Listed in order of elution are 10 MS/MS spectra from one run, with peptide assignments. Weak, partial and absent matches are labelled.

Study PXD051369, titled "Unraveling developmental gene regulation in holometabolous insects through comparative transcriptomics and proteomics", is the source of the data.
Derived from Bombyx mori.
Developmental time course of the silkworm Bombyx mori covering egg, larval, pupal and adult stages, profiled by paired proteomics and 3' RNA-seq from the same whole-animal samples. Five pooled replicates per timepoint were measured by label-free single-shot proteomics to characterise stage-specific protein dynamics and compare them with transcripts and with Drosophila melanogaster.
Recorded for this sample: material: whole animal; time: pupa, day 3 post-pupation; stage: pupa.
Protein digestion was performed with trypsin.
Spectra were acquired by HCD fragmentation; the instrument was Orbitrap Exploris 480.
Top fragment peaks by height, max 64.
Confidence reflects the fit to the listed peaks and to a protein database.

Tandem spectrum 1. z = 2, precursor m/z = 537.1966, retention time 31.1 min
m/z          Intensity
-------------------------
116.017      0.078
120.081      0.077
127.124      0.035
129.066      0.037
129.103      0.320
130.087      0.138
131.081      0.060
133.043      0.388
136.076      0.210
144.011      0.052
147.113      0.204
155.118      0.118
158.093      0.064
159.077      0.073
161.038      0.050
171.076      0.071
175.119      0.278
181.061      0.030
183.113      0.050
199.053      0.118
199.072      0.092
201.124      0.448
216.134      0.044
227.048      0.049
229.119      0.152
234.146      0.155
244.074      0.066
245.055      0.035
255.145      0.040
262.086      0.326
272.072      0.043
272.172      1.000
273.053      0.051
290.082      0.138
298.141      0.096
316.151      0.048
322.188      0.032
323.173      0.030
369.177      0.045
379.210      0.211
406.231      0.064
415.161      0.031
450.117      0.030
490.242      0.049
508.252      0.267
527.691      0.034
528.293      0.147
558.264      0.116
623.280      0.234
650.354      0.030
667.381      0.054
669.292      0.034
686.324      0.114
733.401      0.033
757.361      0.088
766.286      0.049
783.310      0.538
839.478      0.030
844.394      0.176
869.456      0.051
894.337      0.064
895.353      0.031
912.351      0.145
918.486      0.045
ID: C(+57.02)EC(+57.02)DEGFR picked at isotope +1
Probability: 99%
Other contenders: none in contention
Fragment ions: 175.119 = y1, 322.188 = y2, 379.210 = y3, 508.252 = y4, 623.280 = y5, 783.310 = y6, 912.351 = y7, 290.082 = b2, 450.117 = b3, 158.093 = y1-NH3, 490.242 = y4-H2O, 766.286 = y6-NH3, 894.337 = y7-H2O, 272.072 = b2-H2O, 133.043 = a1, 262.086 = a2, 527.691 = precursor-H2O 2+, 120.081 = Imm-F

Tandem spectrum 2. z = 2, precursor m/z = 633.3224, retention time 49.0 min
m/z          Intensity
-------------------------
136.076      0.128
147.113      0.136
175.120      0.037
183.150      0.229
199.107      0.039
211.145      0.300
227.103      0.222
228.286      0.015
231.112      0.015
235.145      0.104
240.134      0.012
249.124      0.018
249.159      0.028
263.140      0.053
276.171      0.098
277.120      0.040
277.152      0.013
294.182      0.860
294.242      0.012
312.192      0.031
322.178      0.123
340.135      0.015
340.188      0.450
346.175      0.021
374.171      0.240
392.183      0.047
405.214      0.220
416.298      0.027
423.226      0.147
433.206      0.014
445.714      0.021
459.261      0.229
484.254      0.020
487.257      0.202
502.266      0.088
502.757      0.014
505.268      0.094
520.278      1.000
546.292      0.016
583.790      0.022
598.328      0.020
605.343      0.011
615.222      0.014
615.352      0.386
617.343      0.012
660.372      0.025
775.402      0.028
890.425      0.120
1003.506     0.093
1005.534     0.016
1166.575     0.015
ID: VYLN(+0.98)DEDKLR
Probability: 90%
Other contenders: none in contention
Fragment ions: 175.120 = y1, 416.298 = y3, 660.372 = y5, 775.402 = y6, 890.425 = y7, 445.714 = y7 2+, 1003.506 = y8, 502.266 = y8 2+, 1166.575 = y9, 583.790 = y9 2+, 263.140 = b2, 322.178 = y5-NH3 2+, 235.145 = a2, 136.076 = Imm-Y

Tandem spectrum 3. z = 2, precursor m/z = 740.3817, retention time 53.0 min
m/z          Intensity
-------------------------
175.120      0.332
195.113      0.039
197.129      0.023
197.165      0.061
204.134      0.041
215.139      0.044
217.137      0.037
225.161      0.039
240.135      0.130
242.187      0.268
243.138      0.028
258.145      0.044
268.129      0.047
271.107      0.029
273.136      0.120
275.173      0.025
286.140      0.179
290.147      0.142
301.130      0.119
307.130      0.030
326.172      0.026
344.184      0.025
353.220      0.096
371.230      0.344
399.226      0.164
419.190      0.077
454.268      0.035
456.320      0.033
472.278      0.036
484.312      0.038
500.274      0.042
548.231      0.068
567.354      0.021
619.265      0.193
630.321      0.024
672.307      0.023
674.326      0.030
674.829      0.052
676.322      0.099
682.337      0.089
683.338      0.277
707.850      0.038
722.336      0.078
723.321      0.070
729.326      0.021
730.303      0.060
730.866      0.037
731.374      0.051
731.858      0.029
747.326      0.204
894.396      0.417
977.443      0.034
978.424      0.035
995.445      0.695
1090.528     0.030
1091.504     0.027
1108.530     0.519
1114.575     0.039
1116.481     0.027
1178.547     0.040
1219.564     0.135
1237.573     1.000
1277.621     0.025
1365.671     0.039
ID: IKELTFQAEEDR picked at isotope +1
Probability: 99%
Other contenders: none in contention
Fragment ions: 175.120 = y1, 290.147 = y2, 419.190 = y3, 548.231 = y4, 619.265 = y5, 747.326 = y6, 894.396 = y7, 995.445 = y8, 1108.530 = y9, 1237.573 = y10, 1365.671 = y11, 683.338 = y11 2+, 242.187 = b2, 371.230 = b3, 484.312 = b4, 730.303 = y6-NH3, 977.443 = y8-H2O, 978.424 = y8-NH3, 1090.528 = y9-H2O, 1091.504 = y9-NH3, 1219.564 = y10-H2O, 674.326 = y11-H2O 2+, 674.829 = y11-NH3 2+, 225.161 = b2-NH3, 353.220 = b3-H2O, 567.354 = b5-H2O, 456.320 = a4, 731.374 = precursor-NH3 2+, 197.129 = internal LT-H2O, 215.139 = internal LT, 240.135 = internal KE-H2O, 258.145 = internal KE, 326.172 = internal ELT-H2O, 344.184 = internal ELT, 472.278 = internal KELT

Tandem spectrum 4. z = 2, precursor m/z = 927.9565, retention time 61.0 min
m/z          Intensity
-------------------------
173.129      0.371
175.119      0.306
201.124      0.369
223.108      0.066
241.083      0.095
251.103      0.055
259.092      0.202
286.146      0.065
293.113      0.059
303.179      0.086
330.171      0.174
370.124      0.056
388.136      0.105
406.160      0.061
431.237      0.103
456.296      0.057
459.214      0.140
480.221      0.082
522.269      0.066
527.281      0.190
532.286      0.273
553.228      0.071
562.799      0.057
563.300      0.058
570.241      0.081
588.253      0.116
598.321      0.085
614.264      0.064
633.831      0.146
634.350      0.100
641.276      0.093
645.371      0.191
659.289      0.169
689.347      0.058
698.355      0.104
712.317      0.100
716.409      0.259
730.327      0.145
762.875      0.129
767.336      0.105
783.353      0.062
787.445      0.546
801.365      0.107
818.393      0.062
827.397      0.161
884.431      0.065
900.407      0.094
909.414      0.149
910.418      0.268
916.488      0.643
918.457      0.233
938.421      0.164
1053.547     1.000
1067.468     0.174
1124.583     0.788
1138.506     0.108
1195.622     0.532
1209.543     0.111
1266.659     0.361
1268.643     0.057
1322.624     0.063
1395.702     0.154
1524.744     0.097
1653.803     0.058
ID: SLEEEAAAHEAALTQQR picked at isotope +1
Probability: 99%
Other contenders: none in contention
Fragment ions: 175.119 = y1, 303.179 = y2, 431.237 = y3, 532.286 = y4, 645.371 = y5, 716.409 = y6, 787.445 = y7, 916.488 = y8, 1053.547 = y9, 527.281 = y9 2+, 1124.583 = y10, 562.799 = y10 2+, 1195.622 = y11, 598.321 = y11 2+, 1266.659 = y12, 633.831 = y12 2+, 1395.702 = y13, 698.355 = y13 2+, 1524.744 = y14, 762.875 = y14 2+, 827.397 = y15 2+, 201.124 = b2, 330.171 = b3, 459.214 = b4, 588.253 = b5, 659.289 = b6, 730.327 = b7, 801.365 = b8, 938.421 = b9, 1067.468 = b10, 1138.506 = b11, 1209.543 = b12, 1322.624 = b13, 689.347 = y13-H2O 2+, 818.393 = y15-H2O 2+, 570.241 = b5-H2O, 641.276 = b6-H2O, 712.317 = b7-H2O, 783.353 = b8-H2O, 173.129 = a2, 918.457 = precursor-H2O 2+, 241.083 = internal EE-H2O, 259.092 = internal EE, 370.124 = internal EEE-H2O, 388.136 = internal EEE, 563.300 = y10 2+ 13C

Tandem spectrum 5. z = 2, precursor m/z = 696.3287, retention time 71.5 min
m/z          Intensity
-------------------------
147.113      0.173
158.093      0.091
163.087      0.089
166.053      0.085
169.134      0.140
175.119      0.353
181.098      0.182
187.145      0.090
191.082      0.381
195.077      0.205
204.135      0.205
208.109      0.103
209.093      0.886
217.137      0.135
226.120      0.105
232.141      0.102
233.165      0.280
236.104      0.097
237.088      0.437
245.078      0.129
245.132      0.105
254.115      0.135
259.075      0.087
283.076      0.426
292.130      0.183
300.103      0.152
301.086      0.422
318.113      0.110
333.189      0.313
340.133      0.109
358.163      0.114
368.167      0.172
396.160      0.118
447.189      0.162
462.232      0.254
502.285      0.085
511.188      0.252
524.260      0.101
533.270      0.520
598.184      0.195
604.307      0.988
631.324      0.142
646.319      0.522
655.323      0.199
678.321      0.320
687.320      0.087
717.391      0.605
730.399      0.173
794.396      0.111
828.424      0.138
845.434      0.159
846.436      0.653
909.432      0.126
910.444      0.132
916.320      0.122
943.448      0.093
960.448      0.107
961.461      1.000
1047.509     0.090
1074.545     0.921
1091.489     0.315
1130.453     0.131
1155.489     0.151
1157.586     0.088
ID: (+42.01)-QM(+15.99)LDELAAETGR
Probability: 85%
Other contenders: none in contention
Fragment ions: 175.119 = y1, 232.141 = y2, 333.189 = y3, 462.232 = y4, 533.270 = y5, 604.307 = y6, 717.391 = y7, 846.436 = y8, 961.461 = y9, 1074.545 = y10, 318.113 = b2, 158.093 = y1-NH3, 828.424 = y8-H2O, 943.448 = y9-H2O, 1157.586 = y11-CH4SO, 254.115 = b2-CH4SO, 300.103 = b2-H2O, 301.086 = b2-NH3, 687.320 = precursor-H2O 2+, 245.078 = internal DE, 358.163 = internal LDE

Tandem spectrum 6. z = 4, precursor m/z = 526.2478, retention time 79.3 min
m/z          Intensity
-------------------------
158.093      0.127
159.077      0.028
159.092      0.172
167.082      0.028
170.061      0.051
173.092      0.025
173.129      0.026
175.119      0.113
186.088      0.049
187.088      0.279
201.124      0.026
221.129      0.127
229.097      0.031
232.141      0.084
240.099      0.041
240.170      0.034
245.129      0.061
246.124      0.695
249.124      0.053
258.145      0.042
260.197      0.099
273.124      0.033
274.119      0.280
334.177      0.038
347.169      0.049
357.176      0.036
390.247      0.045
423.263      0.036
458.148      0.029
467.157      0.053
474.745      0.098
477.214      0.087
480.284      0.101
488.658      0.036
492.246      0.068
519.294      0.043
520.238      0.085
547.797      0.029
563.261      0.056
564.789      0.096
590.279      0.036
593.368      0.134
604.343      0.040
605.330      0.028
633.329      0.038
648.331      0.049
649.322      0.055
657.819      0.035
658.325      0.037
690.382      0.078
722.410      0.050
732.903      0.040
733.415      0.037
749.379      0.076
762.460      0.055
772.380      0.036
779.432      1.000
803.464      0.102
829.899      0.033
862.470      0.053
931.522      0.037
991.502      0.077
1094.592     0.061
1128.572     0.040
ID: NAEQDDLWHELTEESKR picked at isotope +2
Probability: 98%
Other contenders: none in contention
Fragment ions: 175.119 = y1, 390.247 = y3, 519.294 = y4, 648.331 = y5, 749.379 = y6, 862.470 = y7, 991.502 = y8, 1128.572 = y9, 564.789 = y9 2+, 657.819 = y10 2+, 186.088 = b2, 649.322 = y10-NH3 2+, 158.093 = a2, 159.092 = Imm-W, 658.325 = y10 2+ 13C

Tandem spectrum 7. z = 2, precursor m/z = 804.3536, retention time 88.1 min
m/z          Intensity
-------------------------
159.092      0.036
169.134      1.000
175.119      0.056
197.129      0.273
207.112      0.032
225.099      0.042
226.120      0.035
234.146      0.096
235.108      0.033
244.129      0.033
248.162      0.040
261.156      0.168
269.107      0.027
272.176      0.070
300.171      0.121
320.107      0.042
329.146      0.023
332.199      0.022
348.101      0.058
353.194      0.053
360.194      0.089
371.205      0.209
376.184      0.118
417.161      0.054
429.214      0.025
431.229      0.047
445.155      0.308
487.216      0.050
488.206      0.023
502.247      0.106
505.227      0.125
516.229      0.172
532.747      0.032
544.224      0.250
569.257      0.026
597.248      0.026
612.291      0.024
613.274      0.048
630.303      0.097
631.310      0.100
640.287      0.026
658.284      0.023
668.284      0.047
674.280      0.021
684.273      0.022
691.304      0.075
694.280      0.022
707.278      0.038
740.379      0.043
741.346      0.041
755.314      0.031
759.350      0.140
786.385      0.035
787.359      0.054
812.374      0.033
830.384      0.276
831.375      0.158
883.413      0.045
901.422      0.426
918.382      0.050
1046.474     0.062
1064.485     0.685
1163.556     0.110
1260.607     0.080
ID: C(+39.99)GFPVYAAEQMHSK
Probability: 70%
Other contenders: none in contention
Fragment ions: 234.146 = y2, 371.205 = y3, 502.247 = y4, 630.303 = y5, 759.350 = y6, 830.384 = y7, 901.422 = y8, 1064.485 = y9, 532.747 = y9 2+, 1163.556 = y10, 1260.607 = y11, 348.101 = b3, 445.155 = b4, 544.224 = b5, 353.194 = y3-H2O, 612.291 = y5-H2O, 613.274 = y5-NH3, 812.374 = y7-H2O, 883.413 = y8-H2O, 1046.474 = y9-H2O, 320.107 = a3, 417.161 = a4, 516.229 = a5, 169.134 = internal PV-CO, 197.129 = internal PV, 207.112 = internal YA-CO, 225.099 = internal HS, 235.108 = internal YA, 269.107 = internal MH, 329.146 = internal AEQ, 360.194 = internal PVY, 431.229 = internal PVYA, 631.310 = internal PVYAAE

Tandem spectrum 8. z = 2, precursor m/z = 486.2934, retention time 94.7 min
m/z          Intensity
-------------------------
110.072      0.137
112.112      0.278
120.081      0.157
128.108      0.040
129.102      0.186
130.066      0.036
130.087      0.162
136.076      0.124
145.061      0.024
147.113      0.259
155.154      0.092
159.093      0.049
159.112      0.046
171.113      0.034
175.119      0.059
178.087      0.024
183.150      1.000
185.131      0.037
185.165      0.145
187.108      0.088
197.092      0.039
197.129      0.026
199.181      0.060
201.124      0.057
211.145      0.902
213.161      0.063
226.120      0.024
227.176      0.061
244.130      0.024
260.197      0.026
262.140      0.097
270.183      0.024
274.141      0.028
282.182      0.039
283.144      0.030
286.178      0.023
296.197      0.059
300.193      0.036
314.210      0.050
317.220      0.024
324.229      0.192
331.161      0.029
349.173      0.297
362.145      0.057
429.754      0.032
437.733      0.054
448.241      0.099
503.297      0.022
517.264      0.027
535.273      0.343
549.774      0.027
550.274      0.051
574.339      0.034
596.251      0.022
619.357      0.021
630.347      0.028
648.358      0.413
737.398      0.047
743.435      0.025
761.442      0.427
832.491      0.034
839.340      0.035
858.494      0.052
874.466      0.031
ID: not identified

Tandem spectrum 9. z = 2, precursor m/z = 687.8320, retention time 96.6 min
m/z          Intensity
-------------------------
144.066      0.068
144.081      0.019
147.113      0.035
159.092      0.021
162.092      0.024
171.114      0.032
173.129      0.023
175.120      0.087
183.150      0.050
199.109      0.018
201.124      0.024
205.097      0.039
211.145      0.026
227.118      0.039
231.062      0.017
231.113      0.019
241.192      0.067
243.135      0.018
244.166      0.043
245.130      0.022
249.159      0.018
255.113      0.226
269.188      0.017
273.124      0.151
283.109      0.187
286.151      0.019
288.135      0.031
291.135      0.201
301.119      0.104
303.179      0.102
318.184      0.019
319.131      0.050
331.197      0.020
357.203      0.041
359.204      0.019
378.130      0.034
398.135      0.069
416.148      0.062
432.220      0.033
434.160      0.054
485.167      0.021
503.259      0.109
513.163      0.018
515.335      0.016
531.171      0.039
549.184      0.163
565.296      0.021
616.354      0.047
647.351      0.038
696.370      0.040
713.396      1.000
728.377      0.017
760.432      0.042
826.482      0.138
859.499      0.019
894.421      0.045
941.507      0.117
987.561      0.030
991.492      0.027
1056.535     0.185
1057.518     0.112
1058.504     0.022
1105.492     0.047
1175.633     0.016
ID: (+42.01)-EFDDLPIAEQR
Probability: 80%
Other contenders: none in contention
Fragment ions: 175.120 = y1, 303.179 = y2, 432.220 = y3, 503.259 = y4, 713.396 = y6, 357.203 = y6 2+, 826.482 = y7, 941.507 = y8, 1056.535 = y9, 319.131 = b2, 434.160 = b3, 549.184 = b4, 286.151 = y2-NH3, 696.370 = y6-NH3, 301.119 = b2-H2O, 416.148 = b3-H2O, 531.171 = b4-H2O, 144.066 = a1, 291.135 = a2, 183.150 = internal LP-CO, 211.145 = internal LP, 231.062 = internal DD, 378.130 = internal FDD

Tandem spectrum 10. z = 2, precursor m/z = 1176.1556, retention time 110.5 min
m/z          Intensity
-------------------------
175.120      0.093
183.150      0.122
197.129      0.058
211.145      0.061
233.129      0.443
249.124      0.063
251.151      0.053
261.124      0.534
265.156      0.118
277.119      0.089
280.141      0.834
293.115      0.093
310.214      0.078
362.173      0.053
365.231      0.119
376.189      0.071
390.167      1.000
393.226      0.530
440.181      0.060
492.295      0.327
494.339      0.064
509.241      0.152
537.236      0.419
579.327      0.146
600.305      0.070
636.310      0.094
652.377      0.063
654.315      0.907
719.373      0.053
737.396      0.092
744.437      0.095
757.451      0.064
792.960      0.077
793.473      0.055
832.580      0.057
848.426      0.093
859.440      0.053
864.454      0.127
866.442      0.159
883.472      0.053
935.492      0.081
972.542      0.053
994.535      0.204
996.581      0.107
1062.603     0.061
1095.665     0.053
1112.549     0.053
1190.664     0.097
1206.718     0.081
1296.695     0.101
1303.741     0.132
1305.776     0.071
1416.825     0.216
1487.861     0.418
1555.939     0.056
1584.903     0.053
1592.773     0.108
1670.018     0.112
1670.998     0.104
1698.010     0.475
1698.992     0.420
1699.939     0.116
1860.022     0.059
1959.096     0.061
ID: AAHIVSGTEKPVLLAPIPYEFV
Probability: 99%
Other contenders: none in contention
Fragment ions: 265.156 = y2, 654.315 = y5, 864.454 = y7, 935.492 = y8, 1860.022 = y17, 1959.096 = y18, 280.141 = b3, 393.226 = b4, 492.295 = b5, 579.327 = b6, 737.396 = b8, 866.442 = b9, 994.535 = b10, 1190.664 = b12, 1303.741 = b13, 652.377 = b13 2+, 1416.825 = b14, 1487.861 = b15, 744.437 = b15 2+, 1584.903 = b16, 792.960 = b16 2+, 1698.010 = b17, 376.189 = y3-H2O, 636.310 = y5-H2O, 848.426 = b9-H2O, 365.231 = a4, 183.150 = internal PI-CO, 197.129 = internal PV, 211.145 = internal PI, 233.129 = internal PY-CO, 249.124 = internal EF-CO, 251.151 = internal HI, 261.124 = internal PY, 277.119 = internal EF, 293.115 = internal YE, 310.214 = internal PVL, 390.167 = internal PYE, 440.181 = internal YEF, 494.339 = internal PVLLA, 537.236 = internal PYEF, 600.305 = internal PIPYE